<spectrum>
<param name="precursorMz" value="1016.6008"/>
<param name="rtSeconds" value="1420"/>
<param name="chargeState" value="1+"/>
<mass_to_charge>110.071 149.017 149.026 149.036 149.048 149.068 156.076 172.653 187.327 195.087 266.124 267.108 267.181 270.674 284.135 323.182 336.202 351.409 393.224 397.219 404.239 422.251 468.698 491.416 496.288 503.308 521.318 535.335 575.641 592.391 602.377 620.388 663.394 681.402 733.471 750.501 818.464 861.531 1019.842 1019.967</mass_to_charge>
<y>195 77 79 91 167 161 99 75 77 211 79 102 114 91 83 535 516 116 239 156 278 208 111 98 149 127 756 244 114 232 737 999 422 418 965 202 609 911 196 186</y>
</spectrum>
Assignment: VVHGKVLQH 0.99
Mods: none
Formula: C46H77N15O11
Theoretical neutral mass: 1015.5927 Da
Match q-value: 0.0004
Protein: Mitochondrial carrier homolog 2 (MTCH2, Q9Y6C9)
Protein's organism: Homo sapiens
Precursor neutral mass: 1015.594 Da
Stretches of unproven order: none
Assigned peaks:
  110.071 Imm-H
  156.076 y1
  195.087 internal HG
  266.124 y2-H2O
  284.135 y2
  323.182 internal HGK
  336.202 b3
  393.224 b4
  397.219 y3
  422.251 internal VHGK
  496.288 y4
  503.308 b5-H2O
  521.318 b5
  592.391 a6
  602.377 b6-H2O
  620.388 b6
  681.402 y6
  733.471 b7
  818.464 y7
  861.531 b8

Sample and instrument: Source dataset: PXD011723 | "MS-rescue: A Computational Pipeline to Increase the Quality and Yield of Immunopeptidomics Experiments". In terms of species, the sample is from Homo sapiens. Conditions of this sample: strain: Jurkat; material: cells; health: T-cell acute lymphoblastic leukemia; treatment: lysis with sodium deoxycholate; dose: 0.25% (w/v); extract: HLA class I immunoprecipitation (W6/32); fraction: pooled even fractions. The peptides under study were measured in the absence of a protease digestion step. The spectra were recorded on Orbitrap Fusion Lumos.